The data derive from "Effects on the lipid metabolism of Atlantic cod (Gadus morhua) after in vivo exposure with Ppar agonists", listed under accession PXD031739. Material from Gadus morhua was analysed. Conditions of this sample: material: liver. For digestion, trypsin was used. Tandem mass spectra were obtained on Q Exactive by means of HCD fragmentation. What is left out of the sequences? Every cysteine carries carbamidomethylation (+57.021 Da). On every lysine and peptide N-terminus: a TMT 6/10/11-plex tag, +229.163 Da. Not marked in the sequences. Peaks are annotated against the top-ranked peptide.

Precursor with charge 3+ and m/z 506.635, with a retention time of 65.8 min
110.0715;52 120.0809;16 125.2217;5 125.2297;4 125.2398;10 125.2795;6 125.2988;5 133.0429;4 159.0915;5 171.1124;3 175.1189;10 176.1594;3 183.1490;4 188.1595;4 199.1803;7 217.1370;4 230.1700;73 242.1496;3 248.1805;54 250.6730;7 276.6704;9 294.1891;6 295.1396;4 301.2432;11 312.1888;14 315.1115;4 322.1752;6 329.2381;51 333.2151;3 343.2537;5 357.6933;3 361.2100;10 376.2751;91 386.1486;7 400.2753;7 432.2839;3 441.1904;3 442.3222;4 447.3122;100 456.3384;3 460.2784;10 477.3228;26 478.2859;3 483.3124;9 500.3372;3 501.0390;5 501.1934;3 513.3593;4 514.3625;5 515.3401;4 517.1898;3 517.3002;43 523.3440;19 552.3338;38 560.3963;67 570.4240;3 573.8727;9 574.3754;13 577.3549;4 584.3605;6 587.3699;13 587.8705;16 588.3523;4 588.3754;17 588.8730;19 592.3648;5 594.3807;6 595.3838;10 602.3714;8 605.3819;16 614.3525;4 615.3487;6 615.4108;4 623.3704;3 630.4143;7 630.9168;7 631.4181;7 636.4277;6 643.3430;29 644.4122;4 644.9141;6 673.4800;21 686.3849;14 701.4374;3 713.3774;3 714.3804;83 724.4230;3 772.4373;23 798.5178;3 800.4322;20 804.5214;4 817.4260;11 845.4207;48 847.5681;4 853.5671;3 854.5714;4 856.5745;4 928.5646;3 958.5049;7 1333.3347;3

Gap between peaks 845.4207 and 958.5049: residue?
Gap of 113.0842 observed, consistent with residue mass 113.0841 for leucine or isoleucine (L/I).

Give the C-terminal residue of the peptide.
Lysine (K)

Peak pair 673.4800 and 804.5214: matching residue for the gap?
The interval measures 131.0414 and matches methionine (M), residue mass 131.0405.

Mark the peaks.
mz,ion
376.2751,y1
447.3122,y2
560.3963,y3
673.4800,y4
804.5214,y5
329.2381,b1
483.3124,b3
643.3430,b4
714.3804,b5
845.4207,b6
958.5049,b7
301.2432,a1
615.3487,a4
686.3849,a5
817.4260,a6
315.1115,int PGC
386.1486,int PGCA
517.1898,int PGCAM
133.0429,imm. C(cam)
230.1700,intact tag

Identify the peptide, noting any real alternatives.
VPGCAMLLAK
Est. probability: 99%

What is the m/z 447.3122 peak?
m/z 447.3122 is y2: the last 2 residues (AK), charge 1+.

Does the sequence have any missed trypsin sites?
No.

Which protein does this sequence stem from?
methylmalonate-semialdehyde dehydrogenase (CoA acylating) (ALDH6A1, A0A8C5AQ03), residues 241 to 250.

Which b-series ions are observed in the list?
b1, b3, b4, b5, b6 and b7.